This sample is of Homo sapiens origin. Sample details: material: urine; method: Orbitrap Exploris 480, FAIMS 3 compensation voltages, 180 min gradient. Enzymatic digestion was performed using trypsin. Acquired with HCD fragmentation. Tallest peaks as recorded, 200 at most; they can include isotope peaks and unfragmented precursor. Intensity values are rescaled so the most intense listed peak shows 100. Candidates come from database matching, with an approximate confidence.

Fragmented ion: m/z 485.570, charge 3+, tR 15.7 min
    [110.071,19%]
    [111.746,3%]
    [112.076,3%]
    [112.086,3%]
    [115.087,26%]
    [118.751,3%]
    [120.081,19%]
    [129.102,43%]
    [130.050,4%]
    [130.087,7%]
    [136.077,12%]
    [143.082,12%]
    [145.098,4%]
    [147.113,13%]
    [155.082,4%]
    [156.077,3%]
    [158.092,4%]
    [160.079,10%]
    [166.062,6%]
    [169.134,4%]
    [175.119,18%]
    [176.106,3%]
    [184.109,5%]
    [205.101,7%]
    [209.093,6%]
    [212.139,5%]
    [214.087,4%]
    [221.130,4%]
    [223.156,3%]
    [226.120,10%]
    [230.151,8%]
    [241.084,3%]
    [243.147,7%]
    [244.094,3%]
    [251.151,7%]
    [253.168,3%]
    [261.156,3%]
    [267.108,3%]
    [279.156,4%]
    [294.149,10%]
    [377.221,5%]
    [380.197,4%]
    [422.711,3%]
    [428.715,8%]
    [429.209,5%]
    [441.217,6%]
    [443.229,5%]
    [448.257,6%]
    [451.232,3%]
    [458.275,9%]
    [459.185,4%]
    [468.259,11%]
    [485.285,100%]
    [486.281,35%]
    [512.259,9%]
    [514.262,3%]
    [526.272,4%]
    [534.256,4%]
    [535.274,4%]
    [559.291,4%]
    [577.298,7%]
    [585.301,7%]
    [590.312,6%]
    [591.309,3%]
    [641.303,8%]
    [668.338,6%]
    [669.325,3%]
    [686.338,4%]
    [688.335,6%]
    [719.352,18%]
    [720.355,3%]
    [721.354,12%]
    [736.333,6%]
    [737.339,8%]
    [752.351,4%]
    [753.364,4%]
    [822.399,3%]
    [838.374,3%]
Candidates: {"AANKEATQEAFM[+15.9949]K": 0.99}
Elemental formula: C61H99N17O22S | Bond coverage: 9 of 12 | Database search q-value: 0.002 | Source protein: Fructose-bisphosphate aldolase B (ALDOB, P05062) | Protein positions: 318-330 | Organism: Homo sapiens | Measured neutral mass: 1453.688 Da | Order taken from the database: N3-E5
Peak identities:
115.087: a2
120.081: Imm-F
129.102: y1-H2O
130.087: y1-NH3
143.082: b2
147.113: y1
184.109: b4-H2O++
230.151: y2-CH4SO
294.149: y2
377.221: y3-CH4SO
441.217: y3
443.229: internal ANKE
448.257: y4-CH4SO
512.259: y4
514.262: b5
577.298: y5-CH4SO
585.301: b6
641.303: y5
668.338: b7-H2O
669.325: b7-NH3
686.338: b7